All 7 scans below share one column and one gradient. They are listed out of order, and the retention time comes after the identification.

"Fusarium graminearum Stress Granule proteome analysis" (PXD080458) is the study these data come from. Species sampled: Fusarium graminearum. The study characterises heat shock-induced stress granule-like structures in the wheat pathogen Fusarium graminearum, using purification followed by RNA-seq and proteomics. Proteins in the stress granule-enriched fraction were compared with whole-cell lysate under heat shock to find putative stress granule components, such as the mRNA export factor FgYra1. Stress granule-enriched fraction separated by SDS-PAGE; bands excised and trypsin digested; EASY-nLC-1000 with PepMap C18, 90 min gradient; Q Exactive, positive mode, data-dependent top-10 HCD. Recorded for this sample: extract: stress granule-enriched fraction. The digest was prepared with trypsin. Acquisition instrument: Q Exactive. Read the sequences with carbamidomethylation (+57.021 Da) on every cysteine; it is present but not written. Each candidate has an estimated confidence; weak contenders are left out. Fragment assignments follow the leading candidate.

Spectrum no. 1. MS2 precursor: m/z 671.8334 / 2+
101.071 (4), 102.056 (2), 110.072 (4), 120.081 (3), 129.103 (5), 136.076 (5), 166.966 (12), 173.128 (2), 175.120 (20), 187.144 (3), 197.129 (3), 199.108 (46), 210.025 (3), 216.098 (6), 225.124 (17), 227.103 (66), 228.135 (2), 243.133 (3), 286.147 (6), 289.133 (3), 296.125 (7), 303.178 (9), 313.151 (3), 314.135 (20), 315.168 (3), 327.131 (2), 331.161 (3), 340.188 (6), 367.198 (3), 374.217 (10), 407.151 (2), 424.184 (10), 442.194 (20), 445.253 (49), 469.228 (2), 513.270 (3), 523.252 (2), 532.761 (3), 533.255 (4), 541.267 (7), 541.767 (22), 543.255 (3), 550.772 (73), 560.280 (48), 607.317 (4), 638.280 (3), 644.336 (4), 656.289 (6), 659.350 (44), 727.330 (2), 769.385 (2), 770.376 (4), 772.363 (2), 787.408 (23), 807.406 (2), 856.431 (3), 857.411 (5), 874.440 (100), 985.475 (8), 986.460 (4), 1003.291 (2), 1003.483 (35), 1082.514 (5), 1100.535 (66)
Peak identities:
  175.120 y1
  303.178 y2
  374.217 y3
  445.253 y4
  560.280 y5
  659.350 y6
  787.408 y7
  874.440 y8
  1003.483 y9
  1100.535 y10
  550.772 y10 2+
  607.317 y11 2+
  243.133 b2
  340.188 b3
  469.228 b4
  543.255 y5-NH3
  770.376 y7-NH3
  856.431 y8-H2O
  857.411 y8-NH3
  985.475 y9-H2O
  986.460 y9-NH3
  541.767 y10-H2O 2+
  225.124 b2-H2O
  102.056 a1
  199.108 int PE-CO
  216.098 int SQ
  227.103 int PE
  228.135 int QV
  296.125 int PES-H2O
  314.135 int PES
  315.168 int SQV
  442.194 int PESQ
  656.289 int PESQVD
  101.071 Q immonium
Proposed sequence: [Acetyl]-SLPESQVDAAQR, 0.99
Eluted at 31.5 min

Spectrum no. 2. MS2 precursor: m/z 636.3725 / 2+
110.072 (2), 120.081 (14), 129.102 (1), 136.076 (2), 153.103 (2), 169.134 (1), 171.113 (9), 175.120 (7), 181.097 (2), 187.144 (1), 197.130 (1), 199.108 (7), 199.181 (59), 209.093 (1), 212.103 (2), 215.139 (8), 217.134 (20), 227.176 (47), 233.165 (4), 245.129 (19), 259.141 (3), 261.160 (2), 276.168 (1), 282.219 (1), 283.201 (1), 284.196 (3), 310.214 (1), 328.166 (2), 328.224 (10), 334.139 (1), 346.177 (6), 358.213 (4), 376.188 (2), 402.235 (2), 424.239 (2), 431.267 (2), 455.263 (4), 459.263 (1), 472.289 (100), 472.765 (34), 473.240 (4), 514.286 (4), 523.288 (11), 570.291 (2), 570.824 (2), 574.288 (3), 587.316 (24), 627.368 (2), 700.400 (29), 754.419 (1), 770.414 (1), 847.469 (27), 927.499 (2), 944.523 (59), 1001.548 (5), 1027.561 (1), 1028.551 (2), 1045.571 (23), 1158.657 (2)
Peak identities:
  175.120 y1
  276.168 y2
  472.289 y4
  587.316 y5
  700.400 y6
  847.469 y7
  424.239 y7 2+
  944.523 y8
  472.765 y8 2+
  1045.571 y9
  523.288 y9 2+
  1158.657 y10
  227.176 b2
  328.224 b3
  259.141 y2-NH3
  358.213 y3-NH3
  455.263 y4-NH3
  570.291 y5-NH3
  927.499 y8-NH3
  1027.561 y9-H2O
  1028.551 y9-NH3
  514.286 y9-H2O 2+
  570.824 y10-H2O 2+
  310.214 b3-H2O
  199.181 a2
  627.368 p-H2O 2+
  169.134 int PV-CO
  171.113 int TP-CO
  181.097 int TP-H2O
  187.144 int IT-CO
  197.130 int PV
  199.108 int TP
  215.139 int IT
  217.134 int PF-CO
  233.165 int FI-CO
  245.129 int PF
  261.160 int FI
  328.166 int TPF-H2O
  346.177 int TPF
  376.188 int FID
  459.263 int ITPF
  473.240 int PFID
  120.081 F immonium
Proposed sequence: IITPFIDPVTR, 0.99
Eluted at 52.6 min

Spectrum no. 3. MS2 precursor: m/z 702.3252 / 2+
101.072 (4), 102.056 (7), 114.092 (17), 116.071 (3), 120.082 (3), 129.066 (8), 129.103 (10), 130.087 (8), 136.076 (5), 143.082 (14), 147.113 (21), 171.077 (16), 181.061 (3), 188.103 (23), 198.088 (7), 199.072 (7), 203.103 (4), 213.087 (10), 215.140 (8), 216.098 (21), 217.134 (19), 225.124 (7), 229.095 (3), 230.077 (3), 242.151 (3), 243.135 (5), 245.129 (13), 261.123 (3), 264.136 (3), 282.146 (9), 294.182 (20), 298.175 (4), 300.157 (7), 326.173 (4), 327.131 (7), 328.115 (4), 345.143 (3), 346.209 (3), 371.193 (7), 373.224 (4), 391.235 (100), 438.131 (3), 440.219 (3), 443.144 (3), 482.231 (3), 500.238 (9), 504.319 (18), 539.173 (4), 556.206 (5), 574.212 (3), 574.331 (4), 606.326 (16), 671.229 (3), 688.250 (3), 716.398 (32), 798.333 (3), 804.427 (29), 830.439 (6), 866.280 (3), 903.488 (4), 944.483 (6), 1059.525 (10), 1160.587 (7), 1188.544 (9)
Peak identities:
  147.113 y1
  294.182 y2
  391.235 y3
  504.319 y4
  716.398 y6
  830.439 y7
  944.483 y8
  1059.525 y9
  1188.544 y10
  216.098 b2
  345.143 b3
  574.212 b5
  688.250 b6
  129.103 y1-H2O
  130.087 y1-NH3
  373.224 y3-H2O
  198.088 b2-H2O
  199.072 b2-NH3
  327.131 b3-H2O
  328.115 b3-NH3
  443.144 b4-NH3
  556.206 b5-H2O
  671.229 b6-NH3
  188.103 a2
  213.087 int PD
  217.134 int PF-CO
  229.095 int NN
  230.077 int DN
  245.129 int PF
  326.173 int PDI
  102.056 E immonium
  120.082 F immonium
Proposed sequence: NTEDNNPDIPFK, 0.99
Eluted at 34.1 min

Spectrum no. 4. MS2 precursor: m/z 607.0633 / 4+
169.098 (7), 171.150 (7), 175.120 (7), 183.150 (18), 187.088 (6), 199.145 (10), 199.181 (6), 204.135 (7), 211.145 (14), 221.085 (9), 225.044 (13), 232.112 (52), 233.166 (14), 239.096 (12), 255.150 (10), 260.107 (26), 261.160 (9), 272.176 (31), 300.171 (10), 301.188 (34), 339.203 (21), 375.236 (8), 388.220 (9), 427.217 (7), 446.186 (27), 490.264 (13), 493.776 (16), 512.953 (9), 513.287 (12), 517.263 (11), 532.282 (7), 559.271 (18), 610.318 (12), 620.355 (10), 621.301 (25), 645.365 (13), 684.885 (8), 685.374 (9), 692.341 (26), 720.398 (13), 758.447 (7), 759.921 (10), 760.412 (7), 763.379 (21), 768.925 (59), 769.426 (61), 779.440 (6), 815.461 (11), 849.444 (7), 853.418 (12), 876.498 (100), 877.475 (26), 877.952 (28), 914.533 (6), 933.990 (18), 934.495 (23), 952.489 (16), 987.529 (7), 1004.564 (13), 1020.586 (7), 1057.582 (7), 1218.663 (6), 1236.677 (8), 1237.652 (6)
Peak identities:
  204.135 y2
  301.188 y3
  388.220 y4
  517.263 y5
  620.355 y11 2+
  684.885 y12 2+
  720.398 y13 2+
  768.925 y14 2+
  512.953 y14 3+
  933.990 y17 2+
  260.107 b2
  446.186 b3
  559.271 b4
  759.921 y14-H2O 2+
  760.412 y14-NH3 2+
  232.112 a2
  513.287 y14 3+ 13C
  769.426 y14 2+ 13C
  934.495 y17 2+ 13C
Proposed sequence: CVWILGCPAEIRPIKDESPGK, 0.99
Eluted at 48.6 min

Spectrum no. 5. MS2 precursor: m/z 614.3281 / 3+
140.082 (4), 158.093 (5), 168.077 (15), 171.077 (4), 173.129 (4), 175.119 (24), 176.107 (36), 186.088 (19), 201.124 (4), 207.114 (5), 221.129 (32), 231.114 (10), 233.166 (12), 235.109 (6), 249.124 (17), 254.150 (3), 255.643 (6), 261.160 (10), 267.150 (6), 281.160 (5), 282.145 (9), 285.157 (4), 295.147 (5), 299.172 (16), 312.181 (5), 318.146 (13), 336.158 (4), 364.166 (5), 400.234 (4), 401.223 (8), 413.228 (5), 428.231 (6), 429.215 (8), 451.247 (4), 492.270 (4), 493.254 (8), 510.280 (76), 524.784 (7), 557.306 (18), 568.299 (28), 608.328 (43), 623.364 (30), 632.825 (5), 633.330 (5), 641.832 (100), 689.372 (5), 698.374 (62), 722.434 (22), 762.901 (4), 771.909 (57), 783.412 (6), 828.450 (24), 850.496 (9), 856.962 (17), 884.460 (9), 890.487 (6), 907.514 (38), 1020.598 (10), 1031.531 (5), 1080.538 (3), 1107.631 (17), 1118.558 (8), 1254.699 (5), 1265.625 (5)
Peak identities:
  175.119 y1
  557.306 y5
  451.247 y8 2+
  524.784 y9 2+
  568.299 y10 2+
  641.832 y11 2+
  698.374 y12 2+
  771.909 y13 2+
  828.450 y14 2+
  856.962 y15 2+
  186.088 b2
  299.172 b3
  783.412 b14 2+
  884.460 y8-NH3
  1031.531 y9-NH3
  1118.558 y10-NH3
  1265.625 y11-NH3
  632.825 y11-H2O 2+
  762.901 y13-H2O 2+
  168.077 b2-H2O
  281.160 b3-H2O
  282.145 b3-NH3
  428.231 b4-H2O
  429.215 b4-NH3
  689.372 b6-NH3
  158.093 a2
  608.328 p-H2O 3+
  207.114 int FS-CO
  221.129 int FT-CO
  231.114 int FT-H2O
  233.166 int LF-CO
  235.109 int FS
  249.124 int FT
  261.160 int LF
  318.146 int SFT-H2O
  336.158 int SFT
  633.330 y11-H2O 2+ 13C
Proposed sequence: QGLFLFSFTSRPSPTR, 0.99
Eluted at 58.4 min

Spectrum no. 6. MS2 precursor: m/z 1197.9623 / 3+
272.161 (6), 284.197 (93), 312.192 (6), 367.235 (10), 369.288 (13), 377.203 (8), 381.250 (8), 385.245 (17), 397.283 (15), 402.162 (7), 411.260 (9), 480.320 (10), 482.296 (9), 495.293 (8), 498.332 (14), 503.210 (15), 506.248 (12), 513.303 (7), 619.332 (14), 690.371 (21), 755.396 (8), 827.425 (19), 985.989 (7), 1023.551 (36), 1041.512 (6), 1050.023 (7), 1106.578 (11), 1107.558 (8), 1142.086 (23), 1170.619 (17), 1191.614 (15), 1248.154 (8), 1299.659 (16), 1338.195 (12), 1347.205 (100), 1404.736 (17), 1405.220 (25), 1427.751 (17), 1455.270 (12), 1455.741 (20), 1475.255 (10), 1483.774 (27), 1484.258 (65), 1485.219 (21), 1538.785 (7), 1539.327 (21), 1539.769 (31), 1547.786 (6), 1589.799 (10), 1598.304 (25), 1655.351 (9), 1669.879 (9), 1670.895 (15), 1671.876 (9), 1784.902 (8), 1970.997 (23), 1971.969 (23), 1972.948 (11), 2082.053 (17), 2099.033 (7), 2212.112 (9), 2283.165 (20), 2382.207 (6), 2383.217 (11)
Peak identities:
  377.203 y3
  506.248 y4
  619.332 y5
  690.371 y6
  827.425 y7
  1023.551 y9
  1170.619 y10
  1299.659 y11
  1427.751 y12
  1669.879 y14
  1784.902 y15
  1970.997 y17
  985.989 y17 2+
  2099.033 y18
  1050.023 y18 2+
  2212.112 y19
  1106.578 y19 2+
  2283.165 y20
  1142.086 y20 2+
  2382.207 y21
  1191.614 y21 2+
  1248.154 y22 2+
  1347.205 y24 2+
  1404.736 y25 2+
  1455.270 y26 2+
  1483.774 y27 2+
  1547.786 y28 2+
  1598.304 y29 2+
  284.197 b3
  397.283 b4
  498.332 b5
  1041.512 y18-NH3 2+
  1338.195 y24-H2O 2+
  1475.255 y27-NH3 2+
  1538.785 y28-H2O 2+
  1589.799 y29-NH3 2+
  480.320 b5-H2O
  369.288 a4
  312.192 int PTL
  385.245 int TLVA
  402.162 int QGTD
  411.260 int PTLV
  482.296 int PTLVA
  1670.895 y14 13C
  2383.217 y21 13C
Proposed sequence: VAIITQGTDPTLVAIQGEDEIKEFPVHAIETEK, 0.99
Eluted at 58.2 min

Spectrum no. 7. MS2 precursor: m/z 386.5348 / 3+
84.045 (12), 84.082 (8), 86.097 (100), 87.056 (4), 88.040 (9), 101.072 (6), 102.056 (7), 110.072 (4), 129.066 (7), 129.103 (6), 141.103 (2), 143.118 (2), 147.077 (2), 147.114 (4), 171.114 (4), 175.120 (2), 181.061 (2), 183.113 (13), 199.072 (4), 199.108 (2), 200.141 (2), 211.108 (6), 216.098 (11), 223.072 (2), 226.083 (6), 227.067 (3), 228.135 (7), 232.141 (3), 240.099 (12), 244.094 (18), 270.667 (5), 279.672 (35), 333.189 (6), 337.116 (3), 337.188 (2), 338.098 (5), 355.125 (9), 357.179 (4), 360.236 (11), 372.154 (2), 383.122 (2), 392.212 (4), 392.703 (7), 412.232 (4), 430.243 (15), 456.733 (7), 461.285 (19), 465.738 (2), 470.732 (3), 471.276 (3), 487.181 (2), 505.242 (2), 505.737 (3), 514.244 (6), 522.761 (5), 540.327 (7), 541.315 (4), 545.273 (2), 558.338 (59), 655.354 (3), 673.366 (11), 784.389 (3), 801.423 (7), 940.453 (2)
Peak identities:
  147.114 y1
  360.236 y3
  461.285 y4
  558.338 y5
  279.672 y5 2+
  673.366 y6
  337.188 y6 2+
  801.423 y7
  465.738 y8 2+
  522.761 y9 2+
  228.135 b2
  357.179 b3
  129.103 y1-H2O
  540.327 y5-H2O
  541.315 y5-NH3
  270.667 y5-H2O 2+
  655.354 y6-H2O
  392.212 y7-H2O 2+
  392.703 y7-NH3 2+
  456.733 y8-H2O 2+
  514.244 y9-NH3 2+
  211.108 b2-NH3
  200.141 a2
  171.114 int PT-CO
  199.108 int PT
  216.098 int NE-CO
  226.083 int NE-H2O
  244.094 int NE
  372.154 int NEQ
  412.232 int PTGR
  487.181 int NEQD
  84.045 E-H2O immonium
  84.082 K-NH3 immonium
  86.097 L/I immonium
  87.056 N immonium
  88.040 D immonium
  101.072 Q immonium
  102.056 E immonium
Proposed sequence: LNEQDPTGRK, 0.99
Eluted at 11.7 min